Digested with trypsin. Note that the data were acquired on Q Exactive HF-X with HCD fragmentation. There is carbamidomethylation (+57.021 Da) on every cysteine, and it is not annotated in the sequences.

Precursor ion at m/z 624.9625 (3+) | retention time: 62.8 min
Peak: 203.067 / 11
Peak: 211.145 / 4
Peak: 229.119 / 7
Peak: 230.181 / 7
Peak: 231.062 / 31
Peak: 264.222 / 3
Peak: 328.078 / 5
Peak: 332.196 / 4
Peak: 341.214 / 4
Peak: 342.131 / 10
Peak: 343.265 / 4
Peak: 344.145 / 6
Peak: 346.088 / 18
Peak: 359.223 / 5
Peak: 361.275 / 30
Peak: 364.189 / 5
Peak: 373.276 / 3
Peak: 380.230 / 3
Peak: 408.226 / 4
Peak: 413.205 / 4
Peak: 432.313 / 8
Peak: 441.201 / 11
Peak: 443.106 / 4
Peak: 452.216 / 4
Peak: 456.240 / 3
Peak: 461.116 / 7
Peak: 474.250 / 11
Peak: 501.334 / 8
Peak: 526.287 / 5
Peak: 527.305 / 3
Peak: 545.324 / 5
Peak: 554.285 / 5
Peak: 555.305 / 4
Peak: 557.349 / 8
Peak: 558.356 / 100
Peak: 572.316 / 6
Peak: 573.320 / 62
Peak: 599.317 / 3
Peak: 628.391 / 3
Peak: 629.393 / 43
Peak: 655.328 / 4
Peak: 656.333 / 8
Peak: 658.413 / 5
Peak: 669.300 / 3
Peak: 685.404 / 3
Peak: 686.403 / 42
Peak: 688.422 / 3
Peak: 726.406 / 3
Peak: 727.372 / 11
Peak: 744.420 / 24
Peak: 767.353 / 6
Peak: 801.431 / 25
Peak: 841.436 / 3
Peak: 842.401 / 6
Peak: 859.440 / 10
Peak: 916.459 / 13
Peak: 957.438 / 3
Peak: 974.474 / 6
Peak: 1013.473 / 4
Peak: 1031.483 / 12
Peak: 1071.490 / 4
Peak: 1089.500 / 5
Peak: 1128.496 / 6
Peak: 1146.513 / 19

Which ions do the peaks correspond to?
y2+ +LK[+4.0251] = 264.222 | y3+ +P = 361.275 | y4+ +A = 432.313 | y5+ +S[+79.9663] = 599.317 | y6+ +G = 656.333 | y7+ +A = 727.372 | y7++ = 364.189 | y8+ +D = 842.401 | b2+ +K[+4.0251]P = 230.181 | b3+ +E = 359.223 | b4+ +D = 474.250 | b5+ +V = 573.320 | b6+ +L = 686.403 | b7+ +D = 801.431 | b8+ +D = 916.459 | b9+ +D = 1031.483 | b10+ +D = 1146.513 | y3-H2O+ = 343.265 | y5-H3PO4+ = 501.334 | y6-H3PO4+ = 558.356 | y7-H3PO4+ = 629.393 | y8-H3PO4+ = 744.420 | y9-H3PO4+ = 859.440 | y10-H3PO4+ = 974.474 | y11-H3PO4+ = 1089.500 | b3-H2O+ = 341.214 | b4-H2O+ = 456.240 | b4-NH3++ = 229.119 | b5-H2O+ = 555.305 | b9-H2O+ = 1013.473 | b10-H2O+ = 1128.496 | a5+ = 545.324 | a6+ = 658.413 | int DD-CO = 203.067 | int PL = 211.145 | int DD = 231.062 | int PED = 342.131 | int EDV = 344.145 | int DDD = 346.088 | int PEDV = 441.201 | int DDDD = 461.116 | int PEDVL = 554.285

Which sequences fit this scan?
K[+4.0251]PEDVLDDDDAGS[+79.9663]APLK[+4.0251], confident, 99%

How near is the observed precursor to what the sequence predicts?
The error is +0.8 ppm, given a calculated m/z of 624.9620.

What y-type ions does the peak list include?
y2, y3, y4, y5, y6, y7 and y8.